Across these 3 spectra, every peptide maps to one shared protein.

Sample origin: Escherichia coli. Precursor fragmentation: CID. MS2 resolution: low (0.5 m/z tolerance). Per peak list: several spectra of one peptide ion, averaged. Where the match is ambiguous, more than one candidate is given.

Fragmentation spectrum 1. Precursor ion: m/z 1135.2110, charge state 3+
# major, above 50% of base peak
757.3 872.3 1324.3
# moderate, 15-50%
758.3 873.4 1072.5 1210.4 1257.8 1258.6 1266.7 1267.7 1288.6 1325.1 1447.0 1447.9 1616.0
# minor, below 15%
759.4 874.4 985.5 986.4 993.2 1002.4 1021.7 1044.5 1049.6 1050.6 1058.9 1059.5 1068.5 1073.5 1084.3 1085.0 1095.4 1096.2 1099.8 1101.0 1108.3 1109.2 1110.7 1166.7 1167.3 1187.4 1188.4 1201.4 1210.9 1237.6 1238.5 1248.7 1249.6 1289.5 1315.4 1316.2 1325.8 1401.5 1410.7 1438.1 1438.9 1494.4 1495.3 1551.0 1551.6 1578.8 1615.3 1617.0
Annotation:
757.3 → y6
872.3 → y7 +D
985.5 → y8 +L
1072.5 → y9 +S
1187.4 → y10 +D
1288.6 → y11 +T
1084.3 → y18^2+
1447.0 → y25^2+
1021.7 → y27^3+ +AV
1237.6 → b12
1578.8 → b15 +PLM
1002.4 → b18^2+ +TC[+57.0215]Y
1058.9 → b19^2+ +L
1109.2 → b20^2+ +T
1166.7 → b21^2+ +D
1210.4 → b22^2+ +S
1266.7 → b23^2+ +L
1324.3 → b24^2+ +D
1494.4 → b27^2+ +PNE
1551.0 → b28^2+ +L
1615.3 → b29^2+ +E
1049.6 → b19-H2O^2+
1257.8 → b23-H2O^2+
758.3 → y6 isotope
873.4 → y7 isotope
986.4 → y8 isotope
1073.5 → y9 isotope
1188.4 → y10 isotope
1238.5 → b12 isotope
1289.5 → y11 isotope
Candidate: ILDAVPAGHDFTPLMTC[+57.0215]YLTDSLDPNELER, 0.99

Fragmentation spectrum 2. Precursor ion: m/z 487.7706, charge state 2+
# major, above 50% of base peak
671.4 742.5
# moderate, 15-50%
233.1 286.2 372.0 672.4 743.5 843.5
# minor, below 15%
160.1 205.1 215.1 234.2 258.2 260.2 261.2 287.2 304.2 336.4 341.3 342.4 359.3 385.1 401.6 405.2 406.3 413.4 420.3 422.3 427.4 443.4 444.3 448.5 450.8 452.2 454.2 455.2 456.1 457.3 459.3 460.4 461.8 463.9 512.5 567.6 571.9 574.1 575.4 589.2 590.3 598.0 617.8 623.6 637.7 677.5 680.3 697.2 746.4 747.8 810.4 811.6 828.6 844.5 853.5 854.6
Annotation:
260.2 → y2 +LK
359.3 → y3 +V
671.4 → y6 +PSQ
336.4 → y6^2+
742.5 → y7 +A
372.0 → y7^2+
843.5 → y8 +T
422.3 → y8^2+
233.1 → b2 +MT
304.2 → b3 +A
215.1 → b2-H2O
286.2 → b3-H2O
810.4 → b8-H2O
205.1 → a2
672.4 → y6 isotope
743.5 → y7 isotope
811.6 → b8-H2O isotope
844.5 → y8 isotope
Candidate: MTAPSQVLK, 0.99

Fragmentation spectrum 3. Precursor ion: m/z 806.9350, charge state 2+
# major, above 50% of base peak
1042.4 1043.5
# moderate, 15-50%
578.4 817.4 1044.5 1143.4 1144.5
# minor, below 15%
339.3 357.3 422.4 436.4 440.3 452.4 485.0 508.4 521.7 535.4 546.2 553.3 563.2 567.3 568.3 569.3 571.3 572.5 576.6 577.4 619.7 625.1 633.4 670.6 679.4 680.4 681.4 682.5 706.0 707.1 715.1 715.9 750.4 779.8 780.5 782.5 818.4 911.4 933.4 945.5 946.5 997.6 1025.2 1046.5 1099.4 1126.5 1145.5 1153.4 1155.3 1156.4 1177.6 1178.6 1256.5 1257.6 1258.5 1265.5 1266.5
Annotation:
567.3 → y4
680.4 → y5 +L
817.4 → y6 +H
945.5 → y7 +Q
1042.4 → y8 +P
1143.4 → y9 +T
572.5 → y9^2+
1256.5 → y10 +I
679.4 → y11^2+ +T
715.1 → y12^2+ +A
357.3 → b4
571.3 → b6 +IT
933.4 → b9 +PQH
1046.5 → b10 +L
1177.6 → b11 +M
1126.5 → y9-NH3
339.3 → b4-H2O
553.3 → b6-H2O
568.3 → y4 isotope
681.4 → y5 isotope
818.4 → y6 isotope
946.5 → y7 isotope
1043.5 → y8 isotope
1144.5 → y9 isotope
1178.6 → b11 isotope
1257.6 → y10 isotope
Candidate: LAATITPQHLMFNR, 0.99

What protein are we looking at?
Dihydroorotase (pyrC, P05020).

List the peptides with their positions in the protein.
MTAPSQVLK (1-9), ILDAVPAGHDFTPLMTCYLTDSLDPNELER (63-92), LAATITPQHLMFNR (195-208).

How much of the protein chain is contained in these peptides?
53/348 residues (15%).